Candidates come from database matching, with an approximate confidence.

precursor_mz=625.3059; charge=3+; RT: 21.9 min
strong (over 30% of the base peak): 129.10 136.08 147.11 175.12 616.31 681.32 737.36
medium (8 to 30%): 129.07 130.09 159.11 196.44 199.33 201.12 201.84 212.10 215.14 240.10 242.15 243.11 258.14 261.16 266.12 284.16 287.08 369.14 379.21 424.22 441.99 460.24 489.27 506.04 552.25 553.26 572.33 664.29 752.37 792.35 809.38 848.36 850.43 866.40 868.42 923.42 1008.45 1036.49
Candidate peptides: {"LQHQTELTNQQEYNK": 0.99}
PTMs: none; Chemical formula: C79H124N24O29; Monoisotopic mass: 1872.8966 Da; Error: -0.4 ppm; Matched intensity: 58%; Protein's organism: Sparus aurata; Neutral mass: 1872.896 Da; Residues whose order the peaks leave open: L1-Q2, Q4-E6
Peaks accounted for: 147.11 -> y1+; 261.16 -> y2+; 424.22 -> y3+; 553.26 -> y4+; 681.32 -> y5+; 809.38 -> y6+; 923.42 -> y7+; 242.15 -> b2+; 379.21 -> b3+; 737.36 -> b6+; 850.43 -> b7+; 129.10 -> y1-H2O+; 130.09 -> y1-NH3+; 664.29 -> y5-NH3+; 792.35 -> y6-NH3+; 215.14 -> int. LT; 243.11 -> int. NQ; 266.12 -> int. QH; 136.08 -> imm. Y

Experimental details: The sample was sourced from Sparus aurata. Recorded for this sample: material: skin mucus; treatment: hypoxia. For digestion, trypsin was used. Instrument = Q Exactive.